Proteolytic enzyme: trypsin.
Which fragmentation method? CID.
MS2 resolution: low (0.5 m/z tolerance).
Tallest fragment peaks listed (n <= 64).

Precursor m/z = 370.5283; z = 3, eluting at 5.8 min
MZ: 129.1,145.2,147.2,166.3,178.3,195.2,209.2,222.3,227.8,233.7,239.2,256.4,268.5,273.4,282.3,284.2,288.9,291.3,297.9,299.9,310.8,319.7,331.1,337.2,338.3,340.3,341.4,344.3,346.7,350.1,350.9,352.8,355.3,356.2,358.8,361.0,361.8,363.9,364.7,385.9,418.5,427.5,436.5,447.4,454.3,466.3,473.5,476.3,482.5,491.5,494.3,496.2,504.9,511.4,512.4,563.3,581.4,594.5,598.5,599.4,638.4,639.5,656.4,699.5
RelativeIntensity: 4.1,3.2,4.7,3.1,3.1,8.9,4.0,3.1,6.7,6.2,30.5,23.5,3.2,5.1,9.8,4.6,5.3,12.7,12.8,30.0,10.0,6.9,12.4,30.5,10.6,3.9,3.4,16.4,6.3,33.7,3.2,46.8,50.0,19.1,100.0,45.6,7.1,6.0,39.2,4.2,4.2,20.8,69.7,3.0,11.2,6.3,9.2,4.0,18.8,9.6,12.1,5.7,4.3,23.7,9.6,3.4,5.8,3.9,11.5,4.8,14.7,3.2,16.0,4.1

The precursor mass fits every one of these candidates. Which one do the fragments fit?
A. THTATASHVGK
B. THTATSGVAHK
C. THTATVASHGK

B - THTATSGVAHK.

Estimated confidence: confident, 99%
Fragment ions:
y1+: 147.2
b2+: 239.2
y5++: 256.4
y2+: 284.2
y6++: 299.9
b3+: 340.3
y7++: 350.1
y3+: 355.3
precursor-H2O+++: 364.7
y8++: 385.9
y9-H2O++: 427.5
y9++: 436.5
y4+: 454.3
b10-H2O++: 473.5
b10++: 482.5
b5-H2O+ or y5-NH3+: 494.3
y10++: 504.9
y5+: 511.4
y6+: 598.5
b7-H2O+: 638.4
b7-H2O+ iso1: 639.5
b7+: 656.4
y7+: 699.5